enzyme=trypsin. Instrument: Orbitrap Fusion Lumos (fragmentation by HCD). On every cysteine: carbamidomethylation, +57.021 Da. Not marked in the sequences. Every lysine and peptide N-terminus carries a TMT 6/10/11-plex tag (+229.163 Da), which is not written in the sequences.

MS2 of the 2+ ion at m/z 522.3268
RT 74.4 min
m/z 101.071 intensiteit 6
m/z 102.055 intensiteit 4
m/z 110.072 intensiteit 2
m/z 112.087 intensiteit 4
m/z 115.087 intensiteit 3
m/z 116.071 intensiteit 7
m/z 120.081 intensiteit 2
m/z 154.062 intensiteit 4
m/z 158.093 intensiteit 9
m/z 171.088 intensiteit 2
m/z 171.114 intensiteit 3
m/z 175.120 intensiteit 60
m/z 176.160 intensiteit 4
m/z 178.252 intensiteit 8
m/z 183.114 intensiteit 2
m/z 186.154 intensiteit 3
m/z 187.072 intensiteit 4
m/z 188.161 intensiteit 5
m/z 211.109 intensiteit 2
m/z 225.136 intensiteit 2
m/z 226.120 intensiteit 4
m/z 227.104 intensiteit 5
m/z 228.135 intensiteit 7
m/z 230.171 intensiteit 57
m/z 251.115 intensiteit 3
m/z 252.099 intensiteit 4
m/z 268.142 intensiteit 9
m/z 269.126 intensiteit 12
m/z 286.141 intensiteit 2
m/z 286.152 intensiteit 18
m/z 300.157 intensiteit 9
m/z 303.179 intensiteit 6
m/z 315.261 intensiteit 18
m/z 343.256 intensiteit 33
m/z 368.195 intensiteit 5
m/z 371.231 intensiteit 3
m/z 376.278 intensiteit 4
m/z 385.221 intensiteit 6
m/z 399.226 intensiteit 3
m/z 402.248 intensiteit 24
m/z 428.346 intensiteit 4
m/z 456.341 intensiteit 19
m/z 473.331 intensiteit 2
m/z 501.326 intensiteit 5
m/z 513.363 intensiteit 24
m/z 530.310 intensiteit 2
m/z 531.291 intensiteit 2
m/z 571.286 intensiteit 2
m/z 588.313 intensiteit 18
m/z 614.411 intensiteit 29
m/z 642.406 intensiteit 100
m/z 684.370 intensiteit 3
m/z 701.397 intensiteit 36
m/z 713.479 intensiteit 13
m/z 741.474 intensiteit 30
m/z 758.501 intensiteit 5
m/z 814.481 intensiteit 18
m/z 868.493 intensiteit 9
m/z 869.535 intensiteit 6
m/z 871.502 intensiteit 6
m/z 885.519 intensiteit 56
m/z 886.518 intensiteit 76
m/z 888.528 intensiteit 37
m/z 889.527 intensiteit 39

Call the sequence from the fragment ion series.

Since the precursor at m/z 522.3268 has charge 2+, its neutral mass is 1042.639 Da.

The y series is read from the C-terminus and starts from water plus a proton (19.018):
y1 175.120: +156.102 = R
y2 303.179: +128.059 = Q
y3 402.248: +99.069 = V
y4 531.291: +129.043 = E
y5 588.313: +57.022 = G
y6 701.397: +113.084 = L/I
Subtract the last y ion from the whole peptide (MH+): 342.25 = L/I with the terminal +229.16

b ions in order from the N-terminus, measured from a proton (1.007):
b1 343.256: +342.249 = L/I with the terminal +229.16
b2 456.341: +113.085 = L/I
b3 513.363: +57.022 = G
b4 642.406: +129.043 = E
b5 741.474: +99.068 = V
b6 869.535: +128.061 = Q
MH+ minus water minus the last b ion: 156.10 = R

LLGEVQR, calculated mass 1042.634 Da, is the peptide that was matched. The masses do not tell L from I, so that choice is not read from the ladders.

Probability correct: 99%
Peak identities: 642.406: b4, 175.120: y1, 230.171: whole tag, 701.397: y6, 343.256: b1, 741.474: b5, 614.411: a4, 513.363: b3, 402.248: y3, 456.341: b2, 286.152: y2-NH3, 588.313: y5, 315.261: a1, 713.479: a5, 300.157: int(LGE), 158.093: y1-NH3, 228.135: int(VQ), 303.179: y2, 869.535: b6, 101.071: imm. Q, 385.221: y3-NH3, 187.072: int(GE), 102.055: imm. E, 112.087: imm. R-NH3, 428.346: a2, 399.226: int(LGEV), 171.114: int(LG), 684.370: y6-NH3, 286.141: int(GEV), 571.286: y5-NH3, 531.291: y4